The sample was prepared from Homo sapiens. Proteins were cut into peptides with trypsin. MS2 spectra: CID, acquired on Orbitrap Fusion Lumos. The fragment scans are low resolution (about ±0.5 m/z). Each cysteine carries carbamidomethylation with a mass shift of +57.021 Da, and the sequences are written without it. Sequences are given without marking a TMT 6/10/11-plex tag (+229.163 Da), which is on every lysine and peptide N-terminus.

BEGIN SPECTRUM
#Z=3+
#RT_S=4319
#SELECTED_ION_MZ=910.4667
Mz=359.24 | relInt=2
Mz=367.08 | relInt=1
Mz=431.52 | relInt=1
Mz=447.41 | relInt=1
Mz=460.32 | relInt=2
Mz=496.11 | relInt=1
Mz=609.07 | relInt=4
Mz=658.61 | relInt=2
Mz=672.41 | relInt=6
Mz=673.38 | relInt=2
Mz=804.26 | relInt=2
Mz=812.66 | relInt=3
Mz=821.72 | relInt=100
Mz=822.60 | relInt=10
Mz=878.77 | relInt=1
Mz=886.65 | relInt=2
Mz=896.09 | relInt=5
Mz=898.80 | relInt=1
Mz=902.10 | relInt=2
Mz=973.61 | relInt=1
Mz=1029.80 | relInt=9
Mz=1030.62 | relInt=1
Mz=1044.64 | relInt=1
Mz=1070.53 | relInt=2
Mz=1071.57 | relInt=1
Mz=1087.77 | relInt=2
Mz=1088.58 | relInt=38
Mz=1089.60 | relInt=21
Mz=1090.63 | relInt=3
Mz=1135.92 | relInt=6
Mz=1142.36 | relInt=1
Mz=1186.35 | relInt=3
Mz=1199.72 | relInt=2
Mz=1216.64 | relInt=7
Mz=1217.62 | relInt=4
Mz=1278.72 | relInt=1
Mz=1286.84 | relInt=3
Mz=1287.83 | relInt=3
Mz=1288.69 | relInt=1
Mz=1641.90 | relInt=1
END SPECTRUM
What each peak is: 1216.64 -> y8, 609.07 -> y8(2+), 1641.90 -> y12, 821.72 -> y12(2+), 1029.80 -> y16(2+), 1135.92 -> y18(2+), 1186.35 -> y19(2+), 359.24 -> b1, 460.32 -> b2, 672.41 -> b4, 1088.58 -> b8, 812.66 -> y12-18(2+), 1070.53 -> b8-18, 673.38 -> b4 isotope, 1071.57 -> b8-18 isotope, 1089.60 -> b8 isotope, 1217.62 -> y8 isotope
Candidate peptides:
- ETPDTLSDPQTVPEEEREAK (prob. 99%)
Modifications: only the fixed ones | Formula: C110[13C]8H191N27[15N]2O44 | Monoisotopic mass: 2728.3809 Da | Bond coverage: 5 of 19 | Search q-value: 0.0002 | Organism: Homo sapiens | Neutral mass: 2728.378 Da